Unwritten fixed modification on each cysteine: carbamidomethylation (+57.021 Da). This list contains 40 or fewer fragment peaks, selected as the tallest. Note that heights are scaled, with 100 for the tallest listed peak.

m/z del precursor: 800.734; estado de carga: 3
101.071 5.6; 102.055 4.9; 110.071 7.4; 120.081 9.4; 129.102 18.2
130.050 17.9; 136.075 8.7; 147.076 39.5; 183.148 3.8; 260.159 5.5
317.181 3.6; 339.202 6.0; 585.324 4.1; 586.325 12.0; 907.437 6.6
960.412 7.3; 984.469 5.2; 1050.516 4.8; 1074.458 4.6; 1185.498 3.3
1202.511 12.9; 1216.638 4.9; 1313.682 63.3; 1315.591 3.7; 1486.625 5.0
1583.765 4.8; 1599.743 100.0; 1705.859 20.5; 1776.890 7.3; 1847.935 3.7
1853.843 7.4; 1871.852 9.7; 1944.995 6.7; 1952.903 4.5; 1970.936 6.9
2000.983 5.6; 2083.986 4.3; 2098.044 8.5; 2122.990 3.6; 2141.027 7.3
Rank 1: ENPRNFSDNQLQEGKNVIGLQ
ID confidence: fairly confident
Other contenders: none
Modified residues: none
Intensity explained: 33%
Backbone bonds with an ion: 9 of 20
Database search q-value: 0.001
Protein match: Transgelin-2 (Tagln2, Q9WVA4)
Protein positions: 157-177
Taxon: Mus musculus
Precursor neutral mass: 2399.180 Da
Ions assigned:
ion	m/z
Q immonium	101.071
a1+	102.055
F immonium	120.081
y1-NH3+	130.050
y1+	147.076
y2+	260.159
y3+	317.181
b8+	960.412
b9+	1074.458
b10+	1202.511
b11+	1315.591
b16-H2O+	1853.843
b16+	1871.852
b17-H2O+	1952.903
b17+	1970.936
b18+	2083.986
b19+	2141.027

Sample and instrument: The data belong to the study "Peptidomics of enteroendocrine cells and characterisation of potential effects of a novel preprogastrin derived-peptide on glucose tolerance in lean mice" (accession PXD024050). Organism of origin: Mus musculus. FACS-sorted cells or tissue homogenised in 6 M guanidine HCl, 80% acetonitrile precipitation, HLB µElution SPE, reduction and alkylation; nano-flow LC-MS/MS on Q Exactive Plus, data-dependent acquisition, PEAKS identification. Was there a digestion step? No, the peptides were measured without protease treatment.